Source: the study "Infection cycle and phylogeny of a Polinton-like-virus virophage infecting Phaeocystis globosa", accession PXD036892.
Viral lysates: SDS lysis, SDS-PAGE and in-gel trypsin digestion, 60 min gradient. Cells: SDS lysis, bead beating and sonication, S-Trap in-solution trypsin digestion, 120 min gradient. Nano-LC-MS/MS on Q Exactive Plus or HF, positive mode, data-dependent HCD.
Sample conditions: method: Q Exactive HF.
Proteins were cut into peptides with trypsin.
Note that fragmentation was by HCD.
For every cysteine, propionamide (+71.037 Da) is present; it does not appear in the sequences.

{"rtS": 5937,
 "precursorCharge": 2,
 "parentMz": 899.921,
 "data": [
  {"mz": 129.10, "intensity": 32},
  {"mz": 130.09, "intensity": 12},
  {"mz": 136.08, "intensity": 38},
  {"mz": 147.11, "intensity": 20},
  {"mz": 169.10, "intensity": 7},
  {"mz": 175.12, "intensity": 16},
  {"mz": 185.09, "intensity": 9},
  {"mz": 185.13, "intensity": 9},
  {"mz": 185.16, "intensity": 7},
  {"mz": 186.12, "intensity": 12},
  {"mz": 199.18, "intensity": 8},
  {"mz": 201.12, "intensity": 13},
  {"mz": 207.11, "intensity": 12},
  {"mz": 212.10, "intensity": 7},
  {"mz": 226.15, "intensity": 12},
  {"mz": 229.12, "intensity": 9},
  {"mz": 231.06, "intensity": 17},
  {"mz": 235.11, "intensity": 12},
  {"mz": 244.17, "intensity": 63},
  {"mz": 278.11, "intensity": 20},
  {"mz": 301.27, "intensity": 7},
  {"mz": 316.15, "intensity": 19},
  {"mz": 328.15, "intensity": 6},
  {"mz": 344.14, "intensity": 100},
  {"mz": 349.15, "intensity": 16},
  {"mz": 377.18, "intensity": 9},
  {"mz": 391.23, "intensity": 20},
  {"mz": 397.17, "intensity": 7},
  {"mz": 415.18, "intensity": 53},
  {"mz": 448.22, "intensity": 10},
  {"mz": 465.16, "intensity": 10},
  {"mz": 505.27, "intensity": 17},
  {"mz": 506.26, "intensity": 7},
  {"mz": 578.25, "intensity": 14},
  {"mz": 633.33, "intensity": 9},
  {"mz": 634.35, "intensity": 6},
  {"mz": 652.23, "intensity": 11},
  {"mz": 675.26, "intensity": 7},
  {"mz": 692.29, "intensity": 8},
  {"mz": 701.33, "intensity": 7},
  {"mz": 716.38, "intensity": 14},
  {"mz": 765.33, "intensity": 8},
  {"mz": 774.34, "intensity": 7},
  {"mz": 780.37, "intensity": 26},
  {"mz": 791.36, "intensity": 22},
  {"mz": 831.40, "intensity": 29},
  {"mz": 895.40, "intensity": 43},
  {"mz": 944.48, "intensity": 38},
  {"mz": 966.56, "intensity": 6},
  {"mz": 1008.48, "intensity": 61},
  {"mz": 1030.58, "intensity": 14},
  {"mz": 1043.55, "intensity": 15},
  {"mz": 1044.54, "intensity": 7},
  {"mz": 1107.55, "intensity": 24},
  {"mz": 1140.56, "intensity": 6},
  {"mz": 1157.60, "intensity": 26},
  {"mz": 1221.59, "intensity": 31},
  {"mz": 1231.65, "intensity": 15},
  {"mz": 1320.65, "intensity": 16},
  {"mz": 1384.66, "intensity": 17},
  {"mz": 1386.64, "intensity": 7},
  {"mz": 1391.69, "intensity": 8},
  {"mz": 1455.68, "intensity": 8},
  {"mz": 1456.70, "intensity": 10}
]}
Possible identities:
1. DDIAYNVIDM[Oxidation]QNFPK | 99%
Theoretical neutral mass: 1797.8244 Da
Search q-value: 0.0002
Protein: Phosphoglycerate dehydrogenase (PANT1444_LOCUS9812, A0A7S0ELT1)
Observed mass: 1797.827 Da
Residues the ladder does not order: none
Matched peaks:
129.10 → y1-H2O
130.09 → y1-NH3
136.08 → immonium Y
147.11 → y1
185.13 → internal IA
201.12 → internal DI-CO
207.11 → internal AY-CO
226.15 → y2-H2O
229.12 → internal DI
231.06 → b2
235.11 → internal AY
244.17 → y2
278.11 → internal YN
316.15 → a3
344.14 → b3
349.15 → internal AYN
377.18 → internal YNV
391.23 → y3
397.17 → b4-H2O
415.18 → b4
448.22 → internal AYNV
505.27 → y4
578.25 → b5
633.33 → y5
675.26 → b6-NH3
692.29 → b6
716.38 → y6-CH4SO
780.37 → y6
791.36 → b7
831.40 → y7-CH4SO
895.40 → y7
944.48 → y8-CH4SO
1008.48 → y8
1043.55 → y9-CH4SO
1107.55 → y9
1157.60 → y10-CH4SO
1221.59 → y10
1320.65 → y11-CH4SO
1384.66 → y11
1391.69 → y12-CH4SO
1455.68 → y12
1456.70 → y12 iso1